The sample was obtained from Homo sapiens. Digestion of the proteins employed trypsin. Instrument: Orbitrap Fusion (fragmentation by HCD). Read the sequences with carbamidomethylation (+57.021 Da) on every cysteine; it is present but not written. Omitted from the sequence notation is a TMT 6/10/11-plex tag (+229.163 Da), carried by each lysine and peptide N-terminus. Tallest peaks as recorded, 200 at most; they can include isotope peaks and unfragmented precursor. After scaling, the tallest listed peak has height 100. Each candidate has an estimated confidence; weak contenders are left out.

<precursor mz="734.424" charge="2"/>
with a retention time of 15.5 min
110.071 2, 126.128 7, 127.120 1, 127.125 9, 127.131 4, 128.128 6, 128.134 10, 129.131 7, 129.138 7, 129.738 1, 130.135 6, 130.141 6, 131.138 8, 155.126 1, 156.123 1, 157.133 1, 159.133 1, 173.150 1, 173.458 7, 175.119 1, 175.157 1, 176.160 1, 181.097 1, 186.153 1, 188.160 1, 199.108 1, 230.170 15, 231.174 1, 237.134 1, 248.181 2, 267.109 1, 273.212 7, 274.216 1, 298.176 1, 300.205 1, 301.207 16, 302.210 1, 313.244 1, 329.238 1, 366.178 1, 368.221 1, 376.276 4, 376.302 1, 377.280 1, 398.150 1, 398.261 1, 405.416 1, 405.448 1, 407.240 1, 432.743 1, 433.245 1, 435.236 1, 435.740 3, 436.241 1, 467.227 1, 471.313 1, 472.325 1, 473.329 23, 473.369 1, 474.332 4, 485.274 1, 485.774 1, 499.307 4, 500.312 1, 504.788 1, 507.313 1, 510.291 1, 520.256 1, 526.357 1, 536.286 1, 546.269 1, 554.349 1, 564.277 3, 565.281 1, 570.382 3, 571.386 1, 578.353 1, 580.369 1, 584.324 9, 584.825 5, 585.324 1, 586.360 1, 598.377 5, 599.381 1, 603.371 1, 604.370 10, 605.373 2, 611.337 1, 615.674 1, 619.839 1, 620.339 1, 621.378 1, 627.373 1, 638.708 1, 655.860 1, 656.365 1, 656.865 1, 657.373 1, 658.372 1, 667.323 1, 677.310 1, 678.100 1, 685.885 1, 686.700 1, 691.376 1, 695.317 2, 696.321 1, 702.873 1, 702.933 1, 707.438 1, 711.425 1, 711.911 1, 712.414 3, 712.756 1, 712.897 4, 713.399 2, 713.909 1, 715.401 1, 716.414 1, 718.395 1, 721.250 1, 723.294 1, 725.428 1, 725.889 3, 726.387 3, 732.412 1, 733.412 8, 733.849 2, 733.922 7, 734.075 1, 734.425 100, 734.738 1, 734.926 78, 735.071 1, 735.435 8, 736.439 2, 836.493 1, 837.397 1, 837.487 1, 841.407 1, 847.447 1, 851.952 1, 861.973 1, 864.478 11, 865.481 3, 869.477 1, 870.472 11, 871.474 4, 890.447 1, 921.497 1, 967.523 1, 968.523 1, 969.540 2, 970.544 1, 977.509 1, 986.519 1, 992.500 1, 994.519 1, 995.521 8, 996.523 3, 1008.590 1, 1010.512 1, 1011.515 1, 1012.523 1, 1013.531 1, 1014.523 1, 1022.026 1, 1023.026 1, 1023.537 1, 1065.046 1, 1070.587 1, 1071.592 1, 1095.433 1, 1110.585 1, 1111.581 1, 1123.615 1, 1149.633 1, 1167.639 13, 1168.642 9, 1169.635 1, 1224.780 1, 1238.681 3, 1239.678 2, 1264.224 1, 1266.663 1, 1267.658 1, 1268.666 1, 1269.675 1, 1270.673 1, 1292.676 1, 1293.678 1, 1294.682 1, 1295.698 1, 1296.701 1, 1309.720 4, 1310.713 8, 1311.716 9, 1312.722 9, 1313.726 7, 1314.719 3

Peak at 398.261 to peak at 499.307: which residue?
Peak-to-peak difference 101.046; matches threonine (T), residue mass 101.048.

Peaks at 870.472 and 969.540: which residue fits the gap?
Observed difference: 99.068. Matching residue: valine (V). Residue mass: 99.068.

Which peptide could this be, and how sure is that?
- APTVHEMPK (very high)

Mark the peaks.
precursor^2 at 734.43 | precursor^2 M+1 at 734.93 | y(2) at 473.33 | b(1) at 301.21 | cleaved tag at 230.17 | y(8) at 1167.64 | b(6) at 864.48 | y(5) at 870.47 | y(3) at 604.37 | reporter at 128.13 | y(8)^2 at 584.32 | reporter at 127.13 | y(8) M+1 at 1168.64 | b(7) at 995.52 | reporter at 131.14 | reporter at 129.13 | a(1) at 273.21 | reporter at 126.13 | reporter at 129.14 | reporter at 130.14 | reporter at 130.14 | reporter at 128.13 | b(4) at 598.38 | y(8)^2 M+1 at 584.83 | reporter at 127.13 | y(1) at 376.28 | y(2) M+1 at 474.33 | y(5) M+1 at 871.47 | b(3) at 499.31 | b(7) M+1 at 996.52 | a(4) at 570.38 | b(6) M+1 at 865.48 | y(5)^2 at 435.74 | PTVHE internal at 564.28 | PTVHEM internal at 695.32 | Imm-H at 110.07 | y(6) at 969.54 | y(3) M+1 at 605.37 | b(4) M+1 at 599.38 | b(1) M+1 at 302.21 | a(7) at 967.52 | PTVH internal at 435.24 | b(6)^2 at 432.74 | y(7) at 1070.59 | HE internal at 267.11 | y(5)^2 M+1 at 436.24 | PTVHEM internal M+1 at 696.32 | a(4) M+1 at 571.39 | VHE internal at 366.18 | b(2) at 398.26 | HEM internal at 398.15 | PT internal at 199.11 | y(6) M+1 at 970.54 | a(3) at 471.31 | y(4)-H2O at 715.40 | y(8)^2 M+2 at 585.32 | cleaved tag M+1 at 231.17 | a(7) M+1 at 968.52 | PTVHE internal M+1 at 565.28 | b(3) M+1 at 500.31 | a(1) M+1 at 274.22 | y(3)-H2O at 586.36 | b(6)^2 M+1 at 433.25 | y(8)-H2O at 1149.63 | b(5)^2 at 368.22 | y(6)^2 at 485.27 | PTV internal at 298.18 | b(7)-H2O at 977.51 | b(4)-H2O at 580.37 | VH internal at 237.13 | y(7) M+1 at 1071.59 | reporter at 127.12 | TVHE internal at 467.23 | y(8) M+2 at 1169.64 | PT-H2O internal at 181.10 | y(1) M+1 at 377.28

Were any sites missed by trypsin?
The peptide contains none.

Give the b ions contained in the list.
b1, b2, b3, b4, b5, b6 and b7.